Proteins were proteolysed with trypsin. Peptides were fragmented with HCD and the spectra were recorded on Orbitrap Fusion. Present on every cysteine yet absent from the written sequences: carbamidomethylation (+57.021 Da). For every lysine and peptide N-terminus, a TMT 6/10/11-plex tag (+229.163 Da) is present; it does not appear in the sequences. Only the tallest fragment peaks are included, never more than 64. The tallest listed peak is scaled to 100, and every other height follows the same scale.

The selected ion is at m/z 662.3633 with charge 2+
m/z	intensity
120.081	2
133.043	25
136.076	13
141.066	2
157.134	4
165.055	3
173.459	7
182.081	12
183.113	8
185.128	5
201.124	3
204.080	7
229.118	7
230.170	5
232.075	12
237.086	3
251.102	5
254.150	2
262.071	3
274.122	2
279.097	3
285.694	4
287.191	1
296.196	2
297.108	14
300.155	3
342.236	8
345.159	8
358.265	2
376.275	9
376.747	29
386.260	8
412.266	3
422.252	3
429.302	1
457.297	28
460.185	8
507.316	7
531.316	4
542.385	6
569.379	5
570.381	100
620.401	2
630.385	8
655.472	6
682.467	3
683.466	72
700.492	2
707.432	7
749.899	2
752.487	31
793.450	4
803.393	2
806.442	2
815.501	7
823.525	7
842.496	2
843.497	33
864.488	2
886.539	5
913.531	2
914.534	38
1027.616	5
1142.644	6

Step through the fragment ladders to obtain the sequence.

With a charge of 2+, the precursor at m/z 662.3633 amounts to 1322.712 Da as a neutral molecule.

b ladder as read from the N-terminus, with a proton (1.007) as the base:
b1 287.191: +286.184 = G with the terminal +229.16
b2 386.260: +99.069 = V
b3 457.297: +71.037 = A
b4 570.381: +113.084 = L/I
b5 683.466: +113.085 = L/I
b6 843.497: +160.031 = C(+57.02)
b7 914.534: +71.037 = A
b8 1027.616: +113.082 = L/I
b9 1142.644: +115.028 = D
Gap between the last b ion and the whole peptide (MH+, less water): 163.06 = Y

We match the spectrum to GVALICALDY, calculated mass 1322.711 Da. Caveat: nothing in these steps tells L from I.

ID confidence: confident
Peak identities:
- immonium C(cam), 133.043
- immonium Y, 136.076
- internal-AL-CO, 157.134
- y1, 182.081
- internal-AL, 185.128
- internal-LD-CO, 201.124
- internal-CA-CO, 204.080
- internal-LD, 229.118
- intact tag, 230.170
- internal-CA, 232.075
- internal-IC, 274.122
- y2-H2O, 279.097
- b1, 287.191
- y2, 297.108
- internal-ALD, 300.155
- internal-ICA, 345.159
- a2, 358.265
- b2, 386.260
- a3, 429.302
- b3, 457.297
- internal-CALD, 460.185
- a4, 542.385
- b4, 570.381
- a5, 655.472
- b5, 683.466
- a6, 815.501
- b6, 843.497
- a7, 886.539
- b7, 914.534
- b8, 1027.616
- b9, 1142.644